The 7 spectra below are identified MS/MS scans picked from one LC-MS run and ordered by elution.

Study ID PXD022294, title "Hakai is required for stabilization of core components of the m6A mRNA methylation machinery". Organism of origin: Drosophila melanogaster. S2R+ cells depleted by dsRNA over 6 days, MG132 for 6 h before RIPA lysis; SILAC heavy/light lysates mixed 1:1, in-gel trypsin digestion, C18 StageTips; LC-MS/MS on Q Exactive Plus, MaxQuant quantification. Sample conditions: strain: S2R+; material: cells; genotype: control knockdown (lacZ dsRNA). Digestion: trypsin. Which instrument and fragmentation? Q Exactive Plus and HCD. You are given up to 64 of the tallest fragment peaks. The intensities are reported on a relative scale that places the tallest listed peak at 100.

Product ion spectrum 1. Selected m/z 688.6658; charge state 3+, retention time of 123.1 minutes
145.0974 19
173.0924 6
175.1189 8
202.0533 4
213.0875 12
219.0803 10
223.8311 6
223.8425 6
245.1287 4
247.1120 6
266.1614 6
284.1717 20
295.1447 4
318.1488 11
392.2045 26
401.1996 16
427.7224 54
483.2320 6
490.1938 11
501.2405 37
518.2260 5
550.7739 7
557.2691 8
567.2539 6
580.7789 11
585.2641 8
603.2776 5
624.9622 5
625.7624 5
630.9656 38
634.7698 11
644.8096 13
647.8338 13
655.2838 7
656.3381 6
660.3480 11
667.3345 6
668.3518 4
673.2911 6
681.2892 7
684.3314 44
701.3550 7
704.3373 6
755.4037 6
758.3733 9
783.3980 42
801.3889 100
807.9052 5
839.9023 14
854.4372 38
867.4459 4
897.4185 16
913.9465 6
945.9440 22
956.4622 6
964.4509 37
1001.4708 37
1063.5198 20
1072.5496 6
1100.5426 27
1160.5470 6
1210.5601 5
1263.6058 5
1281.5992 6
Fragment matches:
284.1717	y2 +HK
557.2691	y5 +TGD
704.3373	y6 +F
801.3889	y7 +P
401.1996	y7^2+
964.4509	y8 +Y
1063.5198	y9 +V
1210.5601	y10 +M(+15.99)
1281.5992	y11 +A
585.2641	b5
684.3314	b6 +V
783.3980	b7 +V
392.2045	b7^2+
854.4372	b8 +A
427.7224	b8^2+
1001.4708	b9 +M(+15.99)
501.2405	b9^2+
1100.5426	b10 +V
550.7739	b10^2+
1263.6058	b11 +Y
266.1614	y2-18
567.2539	b5-18
656.3381	a6
755.4037	a7
1072.5496	a10
667.3345	precursor-64^3+
219.0803	internal AM(+15.99)
245.1287	internal PF
247.1120	internal M(+15.99)V
318.1488	internal VAM(+15.99)
518.2260	internal PFTGD
655.2838	internal PFTGDH
Possible identities:
  RDEPSVVAM(+15.99)VYPFTGDHK [very strong, 99%]
Modified residues: oxidation on M9
Chemical formula: C91H138N24O29S
Error: -1.3 ppm
Share of listed intensity explained: 67%

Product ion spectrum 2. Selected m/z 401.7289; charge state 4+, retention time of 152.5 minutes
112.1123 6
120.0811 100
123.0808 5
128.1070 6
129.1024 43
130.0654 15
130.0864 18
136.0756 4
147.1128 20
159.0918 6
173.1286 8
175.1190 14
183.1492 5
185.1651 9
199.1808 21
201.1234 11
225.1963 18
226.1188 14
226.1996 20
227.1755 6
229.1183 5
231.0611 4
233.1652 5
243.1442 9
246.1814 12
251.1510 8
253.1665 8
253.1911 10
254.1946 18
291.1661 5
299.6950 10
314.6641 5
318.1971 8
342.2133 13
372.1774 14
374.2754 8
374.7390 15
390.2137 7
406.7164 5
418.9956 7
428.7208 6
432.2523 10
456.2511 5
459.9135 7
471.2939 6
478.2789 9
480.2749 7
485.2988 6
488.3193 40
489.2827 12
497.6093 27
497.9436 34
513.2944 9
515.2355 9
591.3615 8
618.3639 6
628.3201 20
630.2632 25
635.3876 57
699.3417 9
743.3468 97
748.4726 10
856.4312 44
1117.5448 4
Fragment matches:
147.1128	y1 +K
246.1814	y2 +V
374.2754	y3 +K
488.3193	y4 +N
635.3876	y5 +F
318.1971	y5^2+
748.4726	y6 +L
374.7390	y6^2+
432.2523	y7^2+ +D
459.9135	y11^3+
497.6093	y12^3+ +I
227.1755	b2 +II
856.4312	b7
428.7208	b7^2+
129.1024	y1-18
130.0864	y1-17
471.2939	y4-17
618.3639	y5-17
199.1808	a2
201.1234	internal DL-28
229.1183	internal DL
231.0611	internal DD
243.1442	internal NK
342.2133	internal NKV
390.2137	internal FNK
489.2827	internal FNKV
513.2944	internal IRGW
515.2355	internal RGWD
120.0811	F immonium
159.0918	W immonium
497.9436	y12^3+ 13C
Possible identities:
  IIRGWDDLFNKVK [very strong, 99%]
Modified residues: none
Chemical formula: C75H118N20O19
Error: -1.1 ppm
Share of listed intensity explained: 59%

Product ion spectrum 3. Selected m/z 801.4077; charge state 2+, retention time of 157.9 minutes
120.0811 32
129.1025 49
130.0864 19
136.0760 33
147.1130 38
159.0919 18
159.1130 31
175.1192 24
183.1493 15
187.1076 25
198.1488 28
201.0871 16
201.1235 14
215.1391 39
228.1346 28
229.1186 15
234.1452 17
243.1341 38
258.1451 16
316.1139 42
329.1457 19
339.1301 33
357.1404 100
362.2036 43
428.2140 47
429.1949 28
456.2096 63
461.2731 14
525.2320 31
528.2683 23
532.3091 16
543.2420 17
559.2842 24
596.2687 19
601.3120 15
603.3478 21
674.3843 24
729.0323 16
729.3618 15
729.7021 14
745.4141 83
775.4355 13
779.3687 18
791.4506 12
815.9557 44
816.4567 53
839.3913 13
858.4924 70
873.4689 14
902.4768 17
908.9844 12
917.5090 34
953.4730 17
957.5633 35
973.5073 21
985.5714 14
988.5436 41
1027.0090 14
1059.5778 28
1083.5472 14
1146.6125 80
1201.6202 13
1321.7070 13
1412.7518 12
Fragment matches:
147.1130	y1 +K
362.2036	y3 +SQ
461.2731	y4 +V
532.3091	y5 +A
603.3478	y6 +A
674.3843	y7 +A
745.4141	y8 +A
816.4567	y9 +A
917.5090	y10 +T
988.5436	y11 +A
1059.5778	y12 +A
1146.6125	y13 +S
357.1404	b4
456.2096	b5 +V
543.2420	b6 +S
129.1025	y1-18
130.0864	y1-17
258.1451	y2-17
339.1301	b4-18
525.2320	b6-18
596.2687	b7-18
839.3913	b10-18
329.1457	a4
428.2140	a5
159.1130	internal VS-28
187.1076	internal VS
Possible identities:
  (-17.03)-QSSAVSAATAAAAAVSQK [very strong, 99%]
Modified residues: cyclisation to pyroglutamate on the N-terminus
Chemical formula: C66H112N20O26
Error: -3.0 ppm
Share of listed intensity explained: 53%

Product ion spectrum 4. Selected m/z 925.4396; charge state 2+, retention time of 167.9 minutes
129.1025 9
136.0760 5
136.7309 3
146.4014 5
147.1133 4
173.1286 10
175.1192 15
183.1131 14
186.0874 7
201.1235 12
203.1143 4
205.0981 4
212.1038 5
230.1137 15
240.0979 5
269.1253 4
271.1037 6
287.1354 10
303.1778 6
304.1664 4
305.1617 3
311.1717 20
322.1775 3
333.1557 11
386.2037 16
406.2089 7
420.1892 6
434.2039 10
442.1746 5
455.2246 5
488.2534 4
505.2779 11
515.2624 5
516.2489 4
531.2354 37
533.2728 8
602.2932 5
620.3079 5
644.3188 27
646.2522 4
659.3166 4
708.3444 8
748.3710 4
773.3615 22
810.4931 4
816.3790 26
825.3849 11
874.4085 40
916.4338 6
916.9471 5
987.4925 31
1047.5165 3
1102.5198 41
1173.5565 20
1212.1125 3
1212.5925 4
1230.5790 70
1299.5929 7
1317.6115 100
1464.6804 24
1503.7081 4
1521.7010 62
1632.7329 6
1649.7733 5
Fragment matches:
175.1192	y1 +R
303.1778	y2 +Q
531.2354	y3 +C(+125.05)
644.3188	y4 +I
773.3615	y5 +E
874.4085	y6 +T
987.4925	y7 +L
1102.5198	y8 +D
1173.5565	y9 +A
1230.5790	y10 +G
1317.6115	y11 +S
1464.6804	y12 +F
1521.7010	y13 +G
1649.7733	y14 +Q
825.3849	y14^2+
201.1235	b2 +VT
386.2037	b4 +QG
533.2728	b5 +F
620.3079	b6 +S
1299.5929	y11-18
1632.7329	y14-17
816.3790	y14-18^2+
183.1131	b2-18
311.1717	b3-18
515.2624	b5-18
516.2489	b5-17
602.2932	b6-18
173.1286	a2
505.2779	a5
916.4338	precursor-18^2+
186.0874	internal QG
205.0981	internal GF
212.1038	internal TQ-18
230.1137	internal TQ
269.1253	internal TQG-18
287.1354	internal TQG
333.1557	internal QGF
420.1892	internal QGFS
434.2039	internal TQGF
Possible identities:
  VTQGFSGADLTEIC(+125.05)QR [very strong, 99%]
Modified residues: N-ethylmaleimide on C14
Chemical formula: C78H124N22O28S
Error: -1.6 ppm
Share of listed intensity explained: 87%

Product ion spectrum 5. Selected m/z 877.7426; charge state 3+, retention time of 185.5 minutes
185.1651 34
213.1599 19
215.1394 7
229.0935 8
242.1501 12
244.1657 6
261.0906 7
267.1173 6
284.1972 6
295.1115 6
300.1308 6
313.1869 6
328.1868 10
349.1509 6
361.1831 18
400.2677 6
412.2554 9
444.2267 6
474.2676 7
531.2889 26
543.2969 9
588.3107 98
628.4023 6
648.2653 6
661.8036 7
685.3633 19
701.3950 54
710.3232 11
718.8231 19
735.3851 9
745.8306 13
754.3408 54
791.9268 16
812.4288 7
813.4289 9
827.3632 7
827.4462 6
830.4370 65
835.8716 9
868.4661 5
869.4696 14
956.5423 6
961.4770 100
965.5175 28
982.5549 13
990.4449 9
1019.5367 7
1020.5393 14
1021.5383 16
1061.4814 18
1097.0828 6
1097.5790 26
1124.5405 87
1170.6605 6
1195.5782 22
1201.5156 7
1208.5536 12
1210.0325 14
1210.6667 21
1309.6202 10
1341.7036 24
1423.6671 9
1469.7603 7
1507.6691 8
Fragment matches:
361.1831	y3 +GER
474.2676	y4 +L
531.2889	y5 +G
588.3107	y6 +G
701.3950	y7 +L
830.4370	y8 +E
961.4770	y9 +M
1124.5405	y10 +Y
1195.5782	y11 +A
1309.6202	y12 +N
1423.6671	y13 +N
1210.0325	y21^2+
213.1599	b2 +VL
328.1868	b3 +D
990.4449	b8
1061.4814	b9 +A
1208.5536	b10 +F
661.8036	b11^2+ +N
718.8231	b12^2+ +N
1507.6691	b13 +A
754.3408	b13^2+
835.8716	b14^2+ +Y
812.4288	y8-18
1201.5156	y21-17^2+
745.8306	b13-17^2+
827.3632	b14-17^2+
185.1651	a2
229.0935	internal NN
261.0906	internal ME
267.1173	internal YM-28
295.1115	internal YM
300.1308	internal NNA
349.1509	internal NAY
Possible identities:
  VLDEEM(+15.99)KEAFNNAYMELGGLGER [very strong, 99%]
Modified residues: oxidation on M6
Chemical formula: C112H175N29O40S2
Error: +2.6 ppm
Share of listed intensity explained: 69%

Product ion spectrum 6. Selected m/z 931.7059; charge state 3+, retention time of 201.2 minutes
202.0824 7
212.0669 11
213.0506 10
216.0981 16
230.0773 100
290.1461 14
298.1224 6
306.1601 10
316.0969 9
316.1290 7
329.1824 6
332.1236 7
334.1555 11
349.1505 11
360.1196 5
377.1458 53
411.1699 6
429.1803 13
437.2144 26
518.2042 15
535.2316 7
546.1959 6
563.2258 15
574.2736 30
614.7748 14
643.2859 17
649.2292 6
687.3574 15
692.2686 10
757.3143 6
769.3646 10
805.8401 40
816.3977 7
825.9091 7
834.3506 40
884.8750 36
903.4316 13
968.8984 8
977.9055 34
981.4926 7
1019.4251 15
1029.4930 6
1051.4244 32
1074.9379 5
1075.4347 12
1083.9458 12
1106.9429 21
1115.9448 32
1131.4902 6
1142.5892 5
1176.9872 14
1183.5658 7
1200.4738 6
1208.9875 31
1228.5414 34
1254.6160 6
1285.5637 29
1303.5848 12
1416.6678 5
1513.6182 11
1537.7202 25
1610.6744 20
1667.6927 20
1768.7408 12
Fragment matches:
290.1461	y2 +DR
437.2144	y3 +F
574.2736	y4 +H
687.3574	y5 +L
816.3977	y6 +E
903.4316	y7 +S
1131.4902	y8 +C(+125.05)
1228.5414	y9 +P
614.7748	y9^2+
1285.5637	y10 +G
643.2859	y10^2+
1513.6182	y11 +C(+125.05)
757.3143	y11^2+
1610.6744	y12 +P
805.8401	y12^2+
1667.6927	y13 +G
834.3506	y13^2+
1768.7408	y14 +T
884.8750	y14^2+
977.9055	y16^2+ +GE
1051.4244	y17^2+ +M(+15.99)
1115.9448	y18^2+ +E
1208.9875	y19^2+ +W
230.0773	b2 +DN
377.1458	b3 +F
563.2258	b4 +W
692.2686	b5 +E
968.8984	y16-18^2+
1019.4251	y17-64^2+
1083.9458	y18-64^2+
1106.9429	y18-18^2+
1176.9872	y19-64^2+
1200.4738	y19-17^2+
212.0669	b2-18
213.0506	b2-17
360.1196	b3-17
546.1959	b4-17
202.0824	a2
349.1505	a3
535.2316	a4
306.1601	internal FW-28
316.0969	internal C(+125.05)S
316.1290	internal WE
334.1555	internal FW
Possible identities:
  DNFWEM(+15.99)GETGPC(+125.05)GPC(+125.05)SELHFDR [very strong, 99%]
Modified residues: oxidation on M6, N-ethylmaleimide on C12 and N-ethylmaleimide on C15
Chemical formula: C120H165N31O41S3
Error: +0.6 ppm
Share of listed intensity explained: 83%

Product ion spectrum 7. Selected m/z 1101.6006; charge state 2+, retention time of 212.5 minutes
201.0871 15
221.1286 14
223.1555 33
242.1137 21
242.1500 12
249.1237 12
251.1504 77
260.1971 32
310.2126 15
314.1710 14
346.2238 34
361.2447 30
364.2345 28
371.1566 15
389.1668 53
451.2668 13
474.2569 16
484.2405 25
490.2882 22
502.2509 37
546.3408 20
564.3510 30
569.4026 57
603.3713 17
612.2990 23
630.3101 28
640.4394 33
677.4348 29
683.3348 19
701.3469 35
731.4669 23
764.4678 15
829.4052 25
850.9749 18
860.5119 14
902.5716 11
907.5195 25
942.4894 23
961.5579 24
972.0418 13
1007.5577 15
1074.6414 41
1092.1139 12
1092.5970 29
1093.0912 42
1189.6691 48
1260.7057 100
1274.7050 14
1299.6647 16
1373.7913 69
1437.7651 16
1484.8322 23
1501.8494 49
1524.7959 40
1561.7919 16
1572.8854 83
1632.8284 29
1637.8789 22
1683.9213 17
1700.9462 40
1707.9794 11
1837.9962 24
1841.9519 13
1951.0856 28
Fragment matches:
260.1971	y2 +LK
361.2447	y3 +T
490.2882	y4 +E
603.3713	y5 +L
731.4669	y6 +K
860.5119	y7 +E
961.5579	y8 +T
1074.6414	y9 +L
1189.6691	y10 +D
1260.7057	y11 +A
1373.7913	y12 +L
1501.8494	y13 +Q
1572.8854	y14 +A
1700.9462	y15 +Q
850.9749	y15^2+
907.5195	y16^2+ +L
972.0418	y17^2+ +E
1007.5577	y18^2+ +A
389.1668	b4
502.2509	b5 +L
630.3101	b6 +Q
701.3469	b7 +A
829.4052	b8 +Q
942.4894	b9 +L
1841.9519	b17
1484.8322	y13-17
1683.9213	y15-17
242.1137	b3-18
371.1566	b4-18
484.2405	b5-18
612.2990	b6-18
683.3348	b7-18
474.2569	a5
1092.5970	precursor-18^2+
1093.0912	precursor-17^2+
201.0871	internal AE
242.1500	internal LQ
314.1710	internal AEL
Possible identities:
  TSAELQAQLADLTEKLETLK [very strong, 99%]
Modified residues: none
Chemical formula: C95H164N24O35
Error: +3.4 ppm
Share of listed intensity explained: 64%